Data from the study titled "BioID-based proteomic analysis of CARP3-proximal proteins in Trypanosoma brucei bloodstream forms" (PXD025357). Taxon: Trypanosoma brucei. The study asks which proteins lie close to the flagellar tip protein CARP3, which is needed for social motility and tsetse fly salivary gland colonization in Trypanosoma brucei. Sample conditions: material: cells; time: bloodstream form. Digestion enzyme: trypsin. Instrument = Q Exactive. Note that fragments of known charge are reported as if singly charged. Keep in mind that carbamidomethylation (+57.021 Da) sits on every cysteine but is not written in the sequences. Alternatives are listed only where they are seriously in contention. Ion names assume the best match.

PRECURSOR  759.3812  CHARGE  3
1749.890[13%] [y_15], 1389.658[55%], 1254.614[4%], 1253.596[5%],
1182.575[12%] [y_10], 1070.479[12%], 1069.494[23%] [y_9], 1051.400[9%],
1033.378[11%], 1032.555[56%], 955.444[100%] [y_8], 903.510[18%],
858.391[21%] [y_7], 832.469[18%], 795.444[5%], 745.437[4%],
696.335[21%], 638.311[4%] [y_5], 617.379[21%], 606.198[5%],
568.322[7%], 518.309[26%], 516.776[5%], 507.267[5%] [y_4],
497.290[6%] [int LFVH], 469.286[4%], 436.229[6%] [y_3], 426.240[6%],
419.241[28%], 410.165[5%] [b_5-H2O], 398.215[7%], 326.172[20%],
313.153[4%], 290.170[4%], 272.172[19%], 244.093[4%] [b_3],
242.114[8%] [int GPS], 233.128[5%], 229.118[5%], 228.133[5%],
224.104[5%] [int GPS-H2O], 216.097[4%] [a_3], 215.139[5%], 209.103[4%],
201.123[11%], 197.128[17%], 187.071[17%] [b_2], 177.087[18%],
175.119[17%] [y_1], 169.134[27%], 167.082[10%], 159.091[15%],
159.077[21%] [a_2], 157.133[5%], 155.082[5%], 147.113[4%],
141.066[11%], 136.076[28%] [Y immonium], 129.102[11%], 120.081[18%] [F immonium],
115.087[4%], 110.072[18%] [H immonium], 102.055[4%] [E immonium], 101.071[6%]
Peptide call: GEGPSVLFVHALNPYGMANFR 0.99
Modified residues: none
Formula: C104H154N28O28S
Theoretical neutral mass: 2275.1208 Da
Mass error: +0.4 ppm
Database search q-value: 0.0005
Protein: DUF2817 domain-containing protein (Tb06.26G9.1010, Q586Z8)
Neutral mass: 2275.122 Da
Order not shown by the fragments: G1-E2, P4-V6, L7-A11, Y15-G16, N19-F20